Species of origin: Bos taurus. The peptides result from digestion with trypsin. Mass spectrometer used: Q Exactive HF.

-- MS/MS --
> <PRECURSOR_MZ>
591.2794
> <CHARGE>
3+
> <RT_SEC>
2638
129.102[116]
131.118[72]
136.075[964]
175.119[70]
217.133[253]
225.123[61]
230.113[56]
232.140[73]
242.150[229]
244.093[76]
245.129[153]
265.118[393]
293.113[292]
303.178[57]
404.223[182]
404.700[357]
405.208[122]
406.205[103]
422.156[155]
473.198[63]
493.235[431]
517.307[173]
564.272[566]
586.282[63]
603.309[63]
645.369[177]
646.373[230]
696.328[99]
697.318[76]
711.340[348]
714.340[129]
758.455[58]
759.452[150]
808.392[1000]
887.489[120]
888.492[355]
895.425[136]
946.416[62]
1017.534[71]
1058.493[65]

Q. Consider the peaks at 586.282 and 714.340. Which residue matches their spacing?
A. The peaks are 128.058 apart, matching glutamine (Q) with residue mass 128.059.

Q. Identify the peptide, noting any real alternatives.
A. {"IQTQDQYSPFASSSGR": "secure, 99%"}

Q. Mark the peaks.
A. y(1) 175.119, y(2) 232.140, y(4) 406.205, y(5) 493.235, y(6) 564.272, y(7) 711.340, y(8) 808.392, y(8) 2+ 404.700, y(9) 895.425, y(10) 1058.493, b(2) 242.150, b(5) 586.282, b(6) 714.340, b(2)-NH3 225.123, b(6)-H2O 696.328, b(6)-NH3 697.318, b(8)-H2O 946.416, int PF-CO 217.133, int QT 230.113, int QD 244.093, int PF 245.129, int QTQD 473.198, immonium Y 136.075
Apparently also in the isolation window: YEELQITAGR/2 at m/z 590.30, with b(2) 293.113, y(3) 303.178, y(4) 404.223, b(3) 422.156, y(5) 517.307, y(6) 645.369, y(7) 758.455, y(8) 887.489